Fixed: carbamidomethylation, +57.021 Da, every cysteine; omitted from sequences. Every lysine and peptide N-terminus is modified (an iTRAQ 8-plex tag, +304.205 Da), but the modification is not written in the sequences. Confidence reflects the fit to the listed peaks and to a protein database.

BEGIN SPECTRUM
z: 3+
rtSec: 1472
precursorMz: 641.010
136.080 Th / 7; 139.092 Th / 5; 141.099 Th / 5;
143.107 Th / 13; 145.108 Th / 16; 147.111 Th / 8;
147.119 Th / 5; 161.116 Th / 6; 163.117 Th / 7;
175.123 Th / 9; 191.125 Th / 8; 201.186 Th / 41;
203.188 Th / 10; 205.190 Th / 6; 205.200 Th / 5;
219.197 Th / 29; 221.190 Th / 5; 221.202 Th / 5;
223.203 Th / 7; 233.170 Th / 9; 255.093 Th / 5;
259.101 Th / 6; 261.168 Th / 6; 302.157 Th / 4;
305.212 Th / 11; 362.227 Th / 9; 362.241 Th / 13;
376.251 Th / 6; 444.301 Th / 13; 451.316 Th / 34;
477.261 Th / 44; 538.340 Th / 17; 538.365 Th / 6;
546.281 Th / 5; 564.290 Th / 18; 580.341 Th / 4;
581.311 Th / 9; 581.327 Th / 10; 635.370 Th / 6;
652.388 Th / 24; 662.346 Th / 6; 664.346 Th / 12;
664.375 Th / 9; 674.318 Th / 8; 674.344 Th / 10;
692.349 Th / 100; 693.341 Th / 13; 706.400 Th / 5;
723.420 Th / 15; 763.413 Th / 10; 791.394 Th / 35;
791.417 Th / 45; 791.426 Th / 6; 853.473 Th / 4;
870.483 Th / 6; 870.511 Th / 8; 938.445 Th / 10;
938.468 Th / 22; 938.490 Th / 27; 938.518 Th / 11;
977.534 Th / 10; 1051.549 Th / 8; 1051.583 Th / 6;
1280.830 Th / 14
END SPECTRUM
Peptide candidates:
1. GDSQVFLFANSK 99%
Mods: only the fixed ones; Matched intensity: 47%; Cleavages seen: 11 of 11; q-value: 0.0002; Protein match: Large ribosomal subunit protein eL24 (Ahy_A02g005568, A0A445E7L6); Protein positions: 26-37; Taxon: Arachis hypogaea; Precursor neutral mass: 1920.008 Da
Ions assigned:
m/z 451.316: y1
m/z 538.340: y2
m/z 652.388: y3
m/z 723.420: y4
m/z 870.511: y5
m/z 362.241: b1
m/z 477.261: b2
m/z 564.290: b3
m/z 692.349: b4
m/z 791.417: b5
m/z 938.490: b6
m/z 1051.583: b7
m/z 261.168: y2-NH3^2
m/z 635.370: y3-NH3
m/z 706.400: y4-NH3
m/z 853.473: y5-NH3
m/z 546.281: b3-H2O
m/z 674.344: b4-H2O
m/z 305.212: intact tag

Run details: The material is from Arachis hypogaea. Sample details: run type: fraction series; material: shell; extract: high-pH reversed-phase peptide fraction; itraq channels: mixed treatment conditions. The peptides result from digestion with trypsin. Instrument for these spectra: TripleTOF 5600.